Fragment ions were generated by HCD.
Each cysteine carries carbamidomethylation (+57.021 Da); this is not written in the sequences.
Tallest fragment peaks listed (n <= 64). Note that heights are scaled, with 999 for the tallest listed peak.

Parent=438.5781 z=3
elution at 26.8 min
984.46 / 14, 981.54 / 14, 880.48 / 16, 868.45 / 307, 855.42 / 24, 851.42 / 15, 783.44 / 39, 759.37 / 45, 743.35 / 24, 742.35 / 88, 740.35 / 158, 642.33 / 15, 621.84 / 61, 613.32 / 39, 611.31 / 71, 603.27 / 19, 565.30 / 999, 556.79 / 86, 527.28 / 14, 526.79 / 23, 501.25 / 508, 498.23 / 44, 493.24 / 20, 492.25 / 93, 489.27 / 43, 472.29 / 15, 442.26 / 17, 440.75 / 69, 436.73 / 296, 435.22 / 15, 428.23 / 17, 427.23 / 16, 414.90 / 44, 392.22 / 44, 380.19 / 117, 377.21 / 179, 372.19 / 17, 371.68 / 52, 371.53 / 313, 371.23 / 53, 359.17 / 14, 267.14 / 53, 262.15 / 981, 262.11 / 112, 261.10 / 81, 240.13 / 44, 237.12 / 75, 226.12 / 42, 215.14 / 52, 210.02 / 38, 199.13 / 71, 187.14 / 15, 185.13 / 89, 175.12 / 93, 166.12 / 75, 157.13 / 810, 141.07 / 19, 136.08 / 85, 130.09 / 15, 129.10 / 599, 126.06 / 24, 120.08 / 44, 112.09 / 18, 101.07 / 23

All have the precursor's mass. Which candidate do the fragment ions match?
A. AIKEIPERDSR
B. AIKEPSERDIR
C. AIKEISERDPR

Candidate A: AIKEIPERDSR. The matched b and y ions number 12 for A, 7 for B and 9 for C.

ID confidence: 99%
Matched peaks:
112.09,R-NH3 immonium
157.13,a2+
175.12,y1+
185.13,b2+
262.15,y2+
267.14,y4++
359.17,y3-H2O+
371.23,internal-IKE
371.68,y6-NH3++
377.21,y9+++
380.19,y6++
414.90,y10+++
436.73,y7++
442.26,b4+
492.25,y8-H2O++
498.23,internal-PERD
501.25,y8++
526.79,b9++
556.79,y9-NH3++
565.30,y9++
621.84,y10++
742.35,y6-NH3+
759.37,y6+